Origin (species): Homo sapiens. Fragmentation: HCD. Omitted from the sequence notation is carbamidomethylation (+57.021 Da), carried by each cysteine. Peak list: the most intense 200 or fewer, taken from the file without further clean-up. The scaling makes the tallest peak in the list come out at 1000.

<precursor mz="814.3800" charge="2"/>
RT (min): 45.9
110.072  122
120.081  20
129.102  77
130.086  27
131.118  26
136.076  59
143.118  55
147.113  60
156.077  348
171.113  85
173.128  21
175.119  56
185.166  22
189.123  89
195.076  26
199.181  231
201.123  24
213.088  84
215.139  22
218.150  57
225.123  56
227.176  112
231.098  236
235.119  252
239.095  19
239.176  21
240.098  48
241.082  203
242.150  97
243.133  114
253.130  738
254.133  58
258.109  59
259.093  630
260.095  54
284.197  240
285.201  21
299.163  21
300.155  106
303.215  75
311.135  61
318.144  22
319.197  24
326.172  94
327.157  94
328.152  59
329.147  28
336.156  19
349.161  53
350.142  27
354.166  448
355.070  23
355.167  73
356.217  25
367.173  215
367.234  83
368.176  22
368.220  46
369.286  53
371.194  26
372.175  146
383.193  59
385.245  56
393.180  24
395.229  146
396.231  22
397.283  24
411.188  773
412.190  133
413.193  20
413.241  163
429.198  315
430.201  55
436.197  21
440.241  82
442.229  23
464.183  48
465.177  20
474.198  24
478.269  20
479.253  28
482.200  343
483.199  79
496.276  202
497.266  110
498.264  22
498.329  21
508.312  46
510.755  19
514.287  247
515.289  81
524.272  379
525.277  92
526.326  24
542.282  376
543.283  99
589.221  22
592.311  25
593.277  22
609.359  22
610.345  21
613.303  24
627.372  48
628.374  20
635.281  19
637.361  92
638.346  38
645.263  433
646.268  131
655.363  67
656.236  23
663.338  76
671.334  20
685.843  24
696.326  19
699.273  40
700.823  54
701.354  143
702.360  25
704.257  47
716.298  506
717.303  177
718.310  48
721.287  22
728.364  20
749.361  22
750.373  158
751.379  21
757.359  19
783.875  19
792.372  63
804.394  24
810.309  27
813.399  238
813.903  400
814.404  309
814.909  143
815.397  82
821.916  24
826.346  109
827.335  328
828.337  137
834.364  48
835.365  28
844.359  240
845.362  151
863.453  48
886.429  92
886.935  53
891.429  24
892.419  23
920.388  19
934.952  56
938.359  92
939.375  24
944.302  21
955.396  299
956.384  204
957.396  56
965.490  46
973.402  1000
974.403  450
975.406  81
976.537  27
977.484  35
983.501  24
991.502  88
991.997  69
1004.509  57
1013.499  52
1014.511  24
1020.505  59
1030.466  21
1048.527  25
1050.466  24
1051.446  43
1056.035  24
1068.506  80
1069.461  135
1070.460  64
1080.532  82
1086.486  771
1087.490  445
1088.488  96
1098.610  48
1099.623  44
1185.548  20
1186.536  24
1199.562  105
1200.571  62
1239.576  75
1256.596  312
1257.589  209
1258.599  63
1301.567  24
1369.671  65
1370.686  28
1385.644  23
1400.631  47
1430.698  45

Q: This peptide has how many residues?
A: 14 residues long.

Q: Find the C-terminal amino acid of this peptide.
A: H, that is, histidine.

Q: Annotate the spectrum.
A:
110.07,imm. H
136.08,imm. Y
143.12,int(LG-CO)
156.08,y1
171.11,int(LG)
199.18,int(LI-CO)
215.14,int(EL-CO)
225.12,int(EL-H2O)
227.18,int(LI)
231.10,a2
235.12,y2-H2O
240.10,int(EQ-H2O)
241.08,b2-H2O
243.13,int(EL)
253.13,y2
254.13,y2 13C
258.11,int(EQ)
259.09,b2
260.10,b2 13C
284.20,int(LGL)
285.20,int(LGL) 13C
300.16,int(ELG)
311.14,int(EQA-H2O)
329.15,int(EQA)
349.16,y3-H2O
350.14,y3-NH3
354.17,b3-H2O
355.17,b3-H2O 13C
356.22,int(LIE)
367.17,y3
368.18,y3 13C
371.19,int(IEQ)
372.18,b3
397.28,int(LGLI)
411.19,b4-H2O
412.19,b4-H2O 13C
413.19,b4-H2O 13C2
413.24,int(ELGL)
429.20,b4
430.20,b4 13C
442.23,int(IEQA)
465.18,y4-NH3
482.20,y4
483.20,y4 13C
514.29,a5
515.29,a5 13C
524.27,b5-H2O
525.28,b5-H2O 13C
542.28,b5
543.28,b5 13C
627.37,a6
628.37,a6 13C
637.36,b6-H2O
645.26,y5
646.27,y5 13C
655.36,b6
699.27,y6-NH3
716.30,y6
717.30,y6 13C
718.31,y6 13C2
826.35,y7-H2O
827.34,y7-NH3
828.34,y7-NH3 13C
844.36,y7
845.36,y7 13C
955.40,y8-H2O
965.49,b9-H2O
973.40,y8
974.40,y8 13C
975.41,y8 13C2
983.50,b9
1069.46,y9-NH3
1070.46,y9-NH3 13C
1086.49,y9
1087.49,y9 13C
1088.49,y9 13C2
1199.56,y10
1200.57,y10 13C
1256.60,y11
1257.59,y11 13C
1258.60,y11 13C2
1369.67,y12
1370.69,y12 13C

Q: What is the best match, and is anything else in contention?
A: {"EELGLIEQAYDNPH": "99%"}

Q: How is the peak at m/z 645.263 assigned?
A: m/z 645.263 corresponds to y5, i.e. the last 5 residues (YDNPH), charge 1+.

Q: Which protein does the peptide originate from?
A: Pre-mRNA-processing-splicing factor 8 (PRPF8, Q6P2Q9), residues 862 to 875.